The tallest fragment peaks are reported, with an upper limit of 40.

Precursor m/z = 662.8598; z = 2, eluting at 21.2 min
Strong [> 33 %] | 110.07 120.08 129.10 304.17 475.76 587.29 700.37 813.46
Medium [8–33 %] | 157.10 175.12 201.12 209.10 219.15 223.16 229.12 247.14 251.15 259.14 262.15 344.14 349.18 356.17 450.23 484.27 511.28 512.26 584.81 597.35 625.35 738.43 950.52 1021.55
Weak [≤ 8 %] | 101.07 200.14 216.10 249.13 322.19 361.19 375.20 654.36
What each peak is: 175.12 y1+ +R | 262.15 y2+ +S | 349.18 y3+ +S | 450.23 y4+ +T | 587.29 y5+ +H | 700.37 y6+ +L | 813.46 y7+ +L | 950.52 y8+ +H | 475.76 y8++ | 1021.55 y9+ +A | 511.28 y9++ | 584.81 y10++ +F | 157.10 b2+ +GV | 304.17 b3+ +F | 375.20 b4+ +A | 512.26 b5+ +H | 625.35 b6+ +L | 738.43 b7+ +L | 129.10 a2+ | 484.27 a5+ | 597.35 a6+ | 209.10 internal-AH | 219.15 internal-VF-CO | 223.16 internal-HL-CO | 247.14 internal-VF | 251.15 internal-HL | 322.19 internal-AHL | 356.17 internal-FAH | 110.07 immonium H | 120.08 immonium F
Ranked matches:
- GVFAHLLHTSSR	99%
Formula: C59H93N19O16 | Monoisotopic mass: 1323.7048 Da | Error: +0.2 ppm | Intensity explained: 89% | Backbone bonds with an ion: 10 of 11 | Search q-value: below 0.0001 | Taxon: Aliivibrio salmonicida | Neutral mass: 1323.705 Da | Residues whose order the peaks leave open: G1-V2

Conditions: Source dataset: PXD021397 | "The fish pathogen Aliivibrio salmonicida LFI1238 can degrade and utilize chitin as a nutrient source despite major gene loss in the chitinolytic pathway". In terms of species, the sample is from Aliivibrio salmonicida LFI1238. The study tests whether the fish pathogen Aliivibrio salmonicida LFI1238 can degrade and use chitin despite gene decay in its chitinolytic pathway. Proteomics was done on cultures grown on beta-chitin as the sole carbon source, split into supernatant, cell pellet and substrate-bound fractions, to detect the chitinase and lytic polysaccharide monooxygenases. Sample conditions: strain: LFI1238; medium: minimal medium with 1% beta-chitin as sole carbon source; time: mid-exponential phase. For digestion, trypsin was used. MS/MS on Q Exactive, fragmentation by HCD.